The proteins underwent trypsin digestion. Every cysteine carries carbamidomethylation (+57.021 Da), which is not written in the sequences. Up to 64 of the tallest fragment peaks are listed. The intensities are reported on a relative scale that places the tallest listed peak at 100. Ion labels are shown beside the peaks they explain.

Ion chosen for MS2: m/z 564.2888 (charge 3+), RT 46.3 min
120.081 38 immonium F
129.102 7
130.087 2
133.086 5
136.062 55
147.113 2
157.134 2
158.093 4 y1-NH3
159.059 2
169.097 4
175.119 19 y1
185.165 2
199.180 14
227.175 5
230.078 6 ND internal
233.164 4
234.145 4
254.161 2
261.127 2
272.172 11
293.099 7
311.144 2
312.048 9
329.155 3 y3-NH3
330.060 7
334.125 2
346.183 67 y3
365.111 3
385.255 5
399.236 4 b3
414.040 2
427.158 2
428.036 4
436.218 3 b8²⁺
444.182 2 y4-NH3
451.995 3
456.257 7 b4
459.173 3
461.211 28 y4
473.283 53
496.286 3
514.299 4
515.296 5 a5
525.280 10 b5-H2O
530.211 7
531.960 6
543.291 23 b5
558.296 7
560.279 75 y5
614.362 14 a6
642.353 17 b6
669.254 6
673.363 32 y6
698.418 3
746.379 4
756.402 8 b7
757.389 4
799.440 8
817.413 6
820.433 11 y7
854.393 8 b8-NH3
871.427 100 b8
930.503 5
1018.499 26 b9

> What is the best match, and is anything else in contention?
RELGSVNDFIVDGNR
Certainty: 0.99
Next best: none

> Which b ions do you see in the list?
b3, b4, b5, b6, b7, b8 and b9.

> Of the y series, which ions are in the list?
y1, y3, y4, y5, y6 and y7.

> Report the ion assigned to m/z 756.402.
What appears at m/z 756.402 is b7, namely the first 7 residues (RELGSVN), charge 1+.

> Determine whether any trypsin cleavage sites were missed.
It contains 1, located after R1.